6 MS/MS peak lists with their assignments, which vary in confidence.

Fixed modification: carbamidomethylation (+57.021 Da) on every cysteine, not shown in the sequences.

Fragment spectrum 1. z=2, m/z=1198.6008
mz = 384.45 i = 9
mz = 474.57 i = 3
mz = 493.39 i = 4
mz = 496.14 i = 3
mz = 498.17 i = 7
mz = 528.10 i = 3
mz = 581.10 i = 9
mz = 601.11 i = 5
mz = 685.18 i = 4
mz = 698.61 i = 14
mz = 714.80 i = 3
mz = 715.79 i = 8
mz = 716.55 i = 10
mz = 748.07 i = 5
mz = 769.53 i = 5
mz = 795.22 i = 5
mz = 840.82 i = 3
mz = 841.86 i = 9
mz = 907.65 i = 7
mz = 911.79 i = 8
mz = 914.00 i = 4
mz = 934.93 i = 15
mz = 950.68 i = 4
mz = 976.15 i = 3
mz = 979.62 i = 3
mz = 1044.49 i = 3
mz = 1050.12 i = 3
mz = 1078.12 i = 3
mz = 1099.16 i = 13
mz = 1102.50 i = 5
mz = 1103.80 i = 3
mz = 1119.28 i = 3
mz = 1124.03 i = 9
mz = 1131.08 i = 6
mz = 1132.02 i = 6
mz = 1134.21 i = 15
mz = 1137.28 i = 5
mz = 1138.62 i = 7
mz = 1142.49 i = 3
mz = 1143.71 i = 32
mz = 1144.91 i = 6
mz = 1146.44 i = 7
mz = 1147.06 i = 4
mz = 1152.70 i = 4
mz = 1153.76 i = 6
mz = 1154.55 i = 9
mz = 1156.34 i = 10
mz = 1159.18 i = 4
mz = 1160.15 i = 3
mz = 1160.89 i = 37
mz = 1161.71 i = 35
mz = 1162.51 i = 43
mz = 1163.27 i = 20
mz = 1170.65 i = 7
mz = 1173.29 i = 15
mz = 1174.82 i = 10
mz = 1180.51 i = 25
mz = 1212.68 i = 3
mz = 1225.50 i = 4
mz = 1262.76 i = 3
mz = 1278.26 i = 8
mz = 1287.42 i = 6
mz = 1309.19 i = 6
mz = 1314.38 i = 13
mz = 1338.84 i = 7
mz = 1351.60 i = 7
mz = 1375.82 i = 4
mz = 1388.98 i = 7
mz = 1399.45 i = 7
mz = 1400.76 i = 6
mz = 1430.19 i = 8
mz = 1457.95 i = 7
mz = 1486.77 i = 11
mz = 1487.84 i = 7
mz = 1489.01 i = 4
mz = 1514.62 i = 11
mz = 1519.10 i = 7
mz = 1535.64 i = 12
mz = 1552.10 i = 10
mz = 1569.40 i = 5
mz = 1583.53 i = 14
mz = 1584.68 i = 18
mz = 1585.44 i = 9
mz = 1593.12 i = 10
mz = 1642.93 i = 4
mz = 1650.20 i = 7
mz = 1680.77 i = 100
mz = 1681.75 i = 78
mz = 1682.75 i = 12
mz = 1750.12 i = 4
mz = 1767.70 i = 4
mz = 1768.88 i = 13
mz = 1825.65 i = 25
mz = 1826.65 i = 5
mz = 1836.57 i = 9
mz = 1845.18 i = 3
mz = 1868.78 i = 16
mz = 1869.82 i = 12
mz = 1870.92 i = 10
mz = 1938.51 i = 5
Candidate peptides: {"AASQAVTSPPSPQTSTEANPEVVK": "85%"}
Theoretical neutral mass: 2395.1867 Da
Source protein: Peptidase M16C associated domain-containing protein (KP509_22G008200, A0A8T2S2I4)
Protein positions: 79-102
Measured neutral mass: 2395.187 Da
Peak assignments: 685.18 y6; 1486.77 y14; 1583.53 y15; 1680.77 y16; 840.82 y16(2+); 1767.70 y17; 1868.78 y18; 934.93 y18(2+); 528.10 b6; 716.55 b8; 1825.65 b19; 795.22 b9-H2O; 601.11 a7; 1487.84 y14 13C; 1681.75 y16 13C; 1826.65 b19 13C; 1869.82 y18 13C

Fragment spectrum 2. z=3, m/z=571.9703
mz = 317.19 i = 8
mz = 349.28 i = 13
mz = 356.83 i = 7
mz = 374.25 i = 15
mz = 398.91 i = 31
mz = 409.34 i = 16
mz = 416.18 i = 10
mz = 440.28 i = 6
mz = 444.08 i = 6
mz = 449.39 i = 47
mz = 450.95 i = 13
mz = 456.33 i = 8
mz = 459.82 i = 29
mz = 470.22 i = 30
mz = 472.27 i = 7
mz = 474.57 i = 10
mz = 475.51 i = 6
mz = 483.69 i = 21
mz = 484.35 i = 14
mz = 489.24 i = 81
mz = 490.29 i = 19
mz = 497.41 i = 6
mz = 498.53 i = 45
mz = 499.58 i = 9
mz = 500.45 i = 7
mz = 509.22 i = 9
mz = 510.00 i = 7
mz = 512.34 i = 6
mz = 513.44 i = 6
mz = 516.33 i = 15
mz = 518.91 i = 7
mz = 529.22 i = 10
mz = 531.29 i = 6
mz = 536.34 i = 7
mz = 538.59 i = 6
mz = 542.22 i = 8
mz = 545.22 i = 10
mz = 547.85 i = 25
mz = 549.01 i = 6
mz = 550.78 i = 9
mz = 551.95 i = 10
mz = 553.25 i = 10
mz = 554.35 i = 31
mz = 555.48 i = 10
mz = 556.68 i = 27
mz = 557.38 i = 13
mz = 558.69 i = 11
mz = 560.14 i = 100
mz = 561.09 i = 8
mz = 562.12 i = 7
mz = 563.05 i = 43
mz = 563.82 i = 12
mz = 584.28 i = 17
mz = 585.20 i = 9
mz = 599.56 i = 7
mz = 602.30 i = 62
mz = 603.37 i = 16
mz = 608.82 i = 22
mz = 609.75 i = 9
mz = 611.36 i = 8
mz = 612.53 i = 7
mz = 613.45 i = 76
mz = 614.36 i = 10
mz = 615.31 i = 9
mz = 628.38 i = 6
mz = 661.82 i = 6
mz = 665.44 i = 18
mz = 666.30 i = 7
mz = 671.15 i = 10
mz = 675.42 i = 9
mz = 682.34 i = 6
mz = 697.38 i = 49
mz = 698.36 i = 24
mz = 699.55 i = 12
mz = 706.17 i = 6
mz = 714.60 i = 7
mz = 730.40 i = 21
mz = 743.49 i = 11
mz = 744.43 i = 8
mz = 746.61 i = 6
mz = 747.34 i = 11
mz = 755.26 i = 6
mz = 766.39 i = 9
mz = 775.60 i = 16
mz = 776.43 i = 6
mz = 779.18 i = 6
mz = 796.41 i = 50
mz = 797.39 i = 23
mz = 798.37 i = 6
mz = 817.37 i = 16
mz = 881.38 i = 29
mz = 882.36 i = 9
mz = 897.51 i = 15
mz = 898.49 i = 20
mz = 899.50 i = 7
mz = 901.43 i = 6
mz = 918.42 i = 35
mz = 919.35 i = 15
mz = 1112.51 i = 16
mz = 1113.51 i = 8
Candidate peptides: {"SSFSM(ox)RVSVPLRSSR picked at isotope +2": "55%"}
Measured neutral mass: 1712.889 Da (M+2 peak)
Peak assignments: 349.28 y3; 901.43 y8; 409.34 b4; 898.49 b8; 547.85 b10(2+); 682.34 b12(2+); 899.50 b8 13C

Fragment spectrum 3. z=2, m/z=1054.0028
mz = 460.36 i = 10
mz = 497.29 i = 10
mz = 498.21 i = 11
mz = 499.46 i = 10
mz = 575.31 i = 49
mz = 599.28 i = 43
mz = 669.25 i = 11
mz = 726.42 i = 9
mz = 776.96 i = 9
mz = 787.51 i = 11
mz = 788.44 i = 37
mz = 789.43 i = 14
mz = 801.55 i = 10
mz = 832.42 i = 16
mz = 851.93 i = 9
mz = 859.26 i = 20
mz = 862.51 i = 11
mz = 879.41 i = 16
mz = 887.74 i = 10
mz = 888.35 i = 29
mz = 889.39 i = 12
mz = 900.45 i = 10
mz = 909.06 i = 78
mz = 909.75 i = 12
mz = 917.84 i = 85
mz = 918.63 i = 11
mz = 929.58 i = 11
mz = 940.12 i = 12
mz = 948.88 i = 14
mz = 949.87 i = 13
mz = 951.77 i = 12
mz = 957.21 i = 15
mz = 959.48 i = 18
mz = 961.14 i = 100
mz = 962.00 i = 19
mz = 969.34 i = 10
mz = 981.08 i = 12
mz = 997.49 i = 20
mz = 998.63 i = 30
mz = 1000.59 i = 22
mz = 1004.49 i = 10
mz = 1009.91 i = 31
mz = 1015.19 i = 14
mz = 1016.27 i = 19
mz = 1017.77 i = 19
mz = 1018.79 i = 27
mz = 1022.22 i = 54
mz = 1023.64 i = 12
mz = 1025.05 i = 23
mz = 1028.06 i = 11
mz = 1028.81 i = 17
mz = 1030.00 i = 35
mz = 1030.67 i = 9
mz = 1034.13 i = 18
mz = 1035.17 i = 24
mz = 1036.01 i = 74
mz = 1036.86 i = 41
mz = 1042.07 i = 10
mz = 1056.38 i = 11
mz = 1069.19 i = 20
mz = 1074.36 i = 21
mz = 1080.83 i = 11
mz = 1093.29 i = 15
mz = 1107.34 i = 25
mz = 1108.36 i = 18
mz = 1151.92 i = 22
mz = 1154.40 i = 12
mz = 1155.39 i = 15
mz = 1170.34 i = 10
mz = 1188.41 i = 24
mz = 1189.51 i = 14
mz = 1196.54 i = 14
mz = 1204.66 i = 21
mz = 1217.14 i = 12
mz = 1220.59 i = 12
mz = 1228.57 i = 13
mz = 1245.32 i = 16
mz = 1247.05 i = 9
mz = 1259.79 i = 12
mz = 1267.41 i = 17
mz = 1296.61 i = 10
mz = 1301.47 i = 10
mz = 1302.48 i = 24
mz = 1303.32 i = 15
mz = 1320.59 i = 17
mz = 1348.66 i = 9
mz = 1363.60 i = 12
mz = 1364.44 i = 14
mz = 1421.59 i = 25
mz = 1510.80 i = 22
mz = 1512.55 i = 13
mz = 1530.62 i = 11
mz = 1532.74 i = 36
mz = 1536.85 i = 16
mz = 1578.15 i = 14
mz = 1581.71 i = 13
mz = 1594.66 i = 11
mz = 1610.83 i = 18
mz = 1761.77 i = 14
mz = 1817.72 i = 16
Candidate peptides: {"SVSPTSQGDM(ox)TLVNVDLGDR": "99%"}
Theoretical neutral mass: 2105.9899 Da
Source protein: 3-dehydroquinate synthase, chloroplastic (KP509_12G093200, A0A8T2TL65)
Protein positions: 72-91
Measured neutral mass: 2105.991 Da
Peak assignments: 460.36 y4; 575.31 y5; 788.44 y7; 1000.59 y9; 1363.60 y12; 917.84 y17(2+); 961.14 y18(2+); 859.26 b9; 1220.59 b12; 1532.74 b15; 669.25 b7-H2O; 726.42 b8-H2O; 789.43 y7 13C

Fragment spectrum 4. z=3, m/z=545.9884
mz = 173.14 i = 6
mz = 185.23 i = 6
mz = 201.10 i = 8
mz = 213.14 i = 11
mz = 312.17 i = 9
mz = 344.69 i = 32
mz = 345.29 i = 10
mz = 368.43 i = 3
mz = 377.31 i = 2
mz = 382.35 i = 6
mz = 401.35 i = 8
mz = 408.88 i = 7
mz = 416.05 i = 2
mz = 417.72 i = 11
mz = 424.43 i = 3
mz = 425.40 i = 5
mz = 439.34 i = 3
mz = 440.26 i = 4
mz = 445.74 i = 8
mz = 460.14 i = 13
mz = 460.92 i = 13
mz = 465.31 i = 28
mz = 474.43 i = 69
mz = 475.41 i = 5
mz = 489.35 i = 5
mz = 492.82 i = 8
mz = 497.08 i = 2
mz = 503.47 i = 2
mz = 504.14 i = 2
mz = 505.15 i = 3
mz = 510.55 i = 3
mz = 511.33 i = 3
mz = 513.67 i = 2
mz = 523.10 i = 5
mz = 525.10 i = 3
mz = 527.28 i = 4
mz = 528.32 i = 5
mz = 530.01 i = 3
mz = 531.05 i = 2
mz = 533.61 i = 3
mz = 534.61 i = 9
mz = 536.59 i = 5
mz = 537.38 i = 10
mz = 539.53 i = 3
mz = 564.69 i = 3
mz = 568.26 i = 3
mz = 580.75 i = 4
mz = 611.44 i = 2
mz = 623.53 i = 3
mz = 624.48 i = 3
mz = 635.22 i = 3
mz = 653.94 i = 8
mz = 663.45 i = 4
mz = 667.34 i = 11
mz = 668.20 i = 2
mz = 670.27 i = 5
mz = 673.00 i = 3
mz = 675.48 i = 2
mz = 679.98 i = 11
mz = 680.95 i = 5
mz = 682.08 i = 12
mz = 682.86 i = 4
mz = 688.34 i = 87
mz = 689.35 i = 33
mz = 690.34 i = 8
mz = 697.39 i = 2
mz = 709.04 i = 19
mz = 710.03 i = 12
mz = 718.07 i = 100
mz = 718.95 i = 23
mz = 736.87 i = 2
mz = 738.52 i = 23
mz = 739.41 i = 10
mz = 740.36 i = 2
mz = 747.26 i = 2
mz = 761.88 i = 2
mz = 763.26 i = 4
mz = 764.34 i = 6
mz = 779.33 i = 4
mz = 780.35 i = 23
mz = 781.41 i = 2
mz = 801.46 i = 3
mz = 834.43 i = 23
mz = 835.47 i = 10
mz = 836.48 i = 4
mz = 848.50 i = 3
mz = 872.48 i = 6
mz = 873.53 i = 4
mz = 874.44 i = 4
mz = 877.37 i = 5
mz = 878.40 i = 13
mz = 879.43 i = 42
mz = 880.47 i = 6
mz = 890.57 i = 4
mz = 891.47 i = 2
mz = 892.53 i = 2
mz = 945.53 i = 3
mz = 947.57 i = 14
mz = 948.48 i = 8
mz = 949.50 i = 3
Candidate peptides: {"TVQLHIAALPTLTEK picked at isotope +1": "99%"}
Theoretical neutral mass: 1633.9403 Da
Source protein: Uncharacterized protein (KP509_20G012800, A0A8T2SGY3)
Protein positions: 359-373
Measured neutral mass: 1634.943 Da (M+1 peak)
Peak assignments: 377.31 y3; 688.34 y6; 344.69 y6(2+); 801.46 y7; 401.35 y7(2+); 872.48 y8; 653.94 y12(2+); 718.07 y13(2+); 201.10 b2; 834.43 b8; 417.72 b8(2+); 947.57 b9; 474.43 b9(2+); 709.04 y13-H2O(2+); 312.17 b3-NH3; 465.31 b9-H2O(2+); 173.14 a2; 689.35 y6 13C; 835.47 b8 13C; 873.53 y8 13C; 948.48 b9 13C

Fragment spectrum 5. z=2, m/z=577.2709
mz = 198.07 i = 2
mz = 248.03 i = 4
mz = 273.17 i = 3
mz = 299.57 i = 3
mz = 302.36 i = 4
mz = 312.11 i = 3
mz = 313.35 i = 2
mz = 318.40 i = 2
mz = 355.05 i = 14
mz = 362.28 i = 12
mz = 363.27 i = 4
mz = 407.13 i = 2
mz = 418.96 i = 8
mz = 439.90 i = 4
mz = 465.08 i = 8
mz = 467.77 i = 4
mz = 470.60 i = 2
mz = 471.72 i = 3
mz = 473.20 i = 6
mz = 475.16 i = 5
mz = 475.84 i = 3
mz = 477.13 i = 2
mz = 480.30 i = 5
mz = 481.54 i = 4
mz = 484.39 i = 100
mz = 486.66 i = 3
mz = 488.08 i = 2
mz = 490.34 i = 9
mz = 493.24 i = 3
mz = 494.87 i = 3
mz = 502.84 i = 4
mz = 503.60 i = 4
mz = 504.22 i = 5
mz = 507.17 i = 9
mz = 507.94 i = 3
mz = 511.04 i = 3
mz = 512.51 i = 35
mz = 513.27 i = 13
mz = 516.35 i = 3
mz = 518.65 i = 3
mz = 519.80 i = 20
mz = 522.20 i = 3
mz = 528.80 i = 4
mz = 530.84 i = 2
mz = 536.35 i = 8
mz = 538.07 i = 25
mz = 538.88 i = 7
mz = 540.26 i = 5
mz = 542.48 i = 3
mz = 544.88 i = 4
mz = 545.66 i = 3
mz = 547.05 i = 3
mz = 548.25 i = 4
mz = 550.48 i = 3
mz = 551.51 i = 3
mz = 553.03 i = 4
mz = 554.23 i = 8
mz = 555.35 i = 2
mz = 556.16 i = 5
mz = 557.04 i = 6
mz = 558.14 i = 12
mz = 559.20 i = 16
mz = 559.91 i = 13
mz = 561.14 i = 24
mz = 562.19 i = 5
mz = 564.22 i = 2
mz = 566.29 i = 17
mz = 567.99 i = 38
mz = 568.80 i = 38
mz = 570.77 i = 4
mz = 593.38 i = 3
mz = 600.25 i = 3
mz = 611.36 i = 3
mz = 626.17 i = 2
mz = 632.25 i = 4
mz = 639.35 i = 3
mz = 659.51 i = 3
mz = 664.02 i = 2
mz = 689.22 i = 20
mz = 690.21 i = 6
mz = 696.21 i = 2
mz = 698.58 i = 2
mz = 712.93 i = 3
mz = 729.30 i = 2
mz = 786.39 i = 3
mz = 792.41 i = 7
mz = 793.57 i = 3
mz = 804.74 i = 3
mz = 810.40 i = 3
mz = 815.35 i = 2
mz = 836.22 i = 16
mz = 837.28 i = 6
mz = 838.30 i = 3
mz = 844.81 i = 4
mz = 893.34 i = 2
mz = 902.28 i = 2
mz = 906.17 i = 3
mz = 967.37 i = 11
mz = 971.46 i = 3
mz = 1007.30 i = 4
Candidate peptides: {"SVMM(ox)GAAQNTK": "99%"}
Theoretical neutral mass: 1152.5267 Da
Source protein: Aldehyde dehydrogenase domain-containing protein (KP509_30G019200, A0A8T2R251)
Protein positions: 248-258
Measured neutral mass: 1152.527 Da
Peak assignments: 248.03 y2; 362.28 y3; 490.34 y4; 561.14 y5; 632.25 y6; 689.22 y7; 836.22 y8; 418.96 y8(2+); 967.37 y9; 484.39 y9(2+); 465.08 b4; 522.20 b5; 792.41 b8; 1007.30 b10; 504.22 b5-H2O; 567.99 parent-H2O(2+); 363.27 y3 13C; 562.19 y5 13C; 690.21 y7 13C; 793.57 b8 13C; 837.28 y8 13C

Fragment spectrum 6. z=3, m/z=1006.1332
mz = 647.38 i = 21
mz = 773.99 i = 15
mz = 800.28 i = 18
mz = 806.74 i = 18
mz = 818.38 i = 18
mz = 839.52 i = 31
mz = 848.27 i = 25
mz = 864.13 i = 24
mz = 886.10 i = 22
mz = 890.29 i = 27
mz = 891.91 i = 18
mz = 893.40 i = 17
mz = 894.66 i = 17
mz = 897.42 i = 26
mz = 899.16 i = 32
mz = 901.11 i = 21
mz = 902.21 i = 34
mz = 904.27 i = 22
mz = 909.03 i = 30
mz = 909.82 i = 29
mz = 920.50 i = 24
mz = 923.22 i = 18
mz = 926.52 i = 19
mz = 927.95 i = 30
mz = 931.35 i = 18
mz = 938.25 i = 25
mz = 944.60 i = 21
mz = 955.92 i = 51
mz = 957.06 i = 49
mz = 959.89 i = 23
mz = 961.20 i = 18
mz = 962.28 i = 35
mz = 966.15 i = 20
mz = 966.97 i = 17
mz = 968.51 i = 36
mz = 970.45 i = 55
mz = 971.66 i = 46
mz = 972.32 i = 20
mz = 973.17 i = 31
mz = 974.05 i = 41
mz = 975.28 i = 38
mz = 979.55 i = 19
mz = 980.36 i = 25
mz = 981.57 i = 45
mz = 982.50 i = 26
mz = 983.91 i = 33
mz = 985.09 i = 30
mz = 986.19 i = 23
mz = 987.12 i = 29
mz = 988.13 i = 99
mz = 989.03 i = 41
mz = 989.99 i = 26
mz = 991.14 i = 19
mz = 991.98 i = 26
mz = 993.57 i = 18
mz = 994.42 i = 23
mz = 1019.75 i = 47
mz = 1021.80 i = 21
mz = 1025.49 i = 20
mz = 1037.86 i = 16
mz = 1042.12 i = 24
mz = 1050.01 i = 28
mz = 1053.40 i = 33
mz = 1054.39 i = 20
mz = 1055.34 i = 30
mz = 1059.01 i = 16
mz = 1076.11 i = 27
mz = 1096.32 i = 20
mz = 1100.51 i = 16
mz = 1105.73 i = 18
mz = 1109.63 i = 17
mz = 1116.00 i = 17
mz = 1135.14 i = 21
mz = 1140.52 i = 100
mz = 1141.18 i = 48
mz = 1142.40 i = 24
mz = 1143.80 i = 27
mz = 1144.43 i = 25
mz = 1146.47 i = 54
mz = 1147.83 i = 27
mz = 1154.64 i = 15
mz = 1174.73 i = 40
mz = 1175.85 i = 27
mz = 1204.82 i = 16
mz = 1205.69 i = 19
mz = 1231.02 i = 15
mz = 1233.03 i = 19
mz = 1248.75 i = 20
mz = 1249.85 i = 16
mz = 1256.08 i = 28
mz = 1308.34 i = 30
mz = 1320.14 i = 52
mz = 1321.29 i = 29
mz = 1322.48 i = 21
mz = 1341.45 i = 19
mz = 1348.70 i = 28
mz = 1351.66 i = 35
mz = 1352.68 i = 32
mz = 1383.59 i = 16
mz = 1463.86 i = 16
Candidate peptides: {"GSGVGFYSM(ox)HPGWVDTPAVSTSMPQFQK picked at isotope +2": "25%", "AFSDSRMWGFYPGLDSDLSFSNFLEK": "5%"}
Different peptides fit this precursor.
Measured neutral mass: 3015.378 Da (M+2 peak)
Peak assignments for the first candidate: 647.38 y5; 1053.40 y9; 818.38 y15(2+); 902.21 b9; 981.57 b19(2+); 1233.03 b24(2+); 1054.39 y9 13C

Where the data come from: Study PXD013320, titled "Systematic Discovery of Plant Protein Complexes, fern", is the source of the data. Source species: Ceratopteris richardii. Frozen fronds powdered, extracted in Tris/NaCl/NP40 buffer, fractionated by SEC (BioSep SEC-s4000), SP3 bead digestion with trypsin, C18 desalting, Orbitrap Fusion data-dependent CID, 75 min gradient. Digestion of the proteins employed trypsin. Acquired on Orbitrap Fusion. Fragment masses are of low resolution, good to about 0.5 m/z.